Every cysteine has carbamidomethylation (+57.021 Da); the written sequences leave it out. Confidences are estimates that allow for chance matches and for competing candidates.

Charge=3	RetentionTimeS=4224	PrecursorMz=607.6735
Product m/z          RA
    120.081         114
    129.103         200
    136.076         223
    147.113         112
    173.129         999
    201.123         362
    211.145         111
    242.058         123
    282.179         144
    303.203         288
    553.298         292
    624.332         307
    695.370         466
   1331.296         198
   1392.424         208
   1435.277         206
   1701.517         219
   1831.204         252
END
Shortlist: {"SIVTSPLSDLIAASYGVK": "strong, 90%"}
Mods: none | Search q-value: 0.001
Peak identities:
* 147.113 = y1+
* 303.203 = y3+
* 553.298 = y5+
* 624.332 = y6+
* 695.370 = y7+
* 201.123 = b2+
* 129.103 = y1-H2O+
* 282.179 = b3-H2O+
* 173.129 = a2+
* 211.145 = internal-PL
* 136.076 = immonium Y

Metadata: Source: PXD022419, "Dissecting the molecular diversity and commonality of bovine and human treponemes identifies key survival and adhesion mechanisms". Recorded for this sample: organism: Treponema pedis; material: cell pellet. Digestion enzyme: trypsin. Instrument of acquisition: Q Exactive.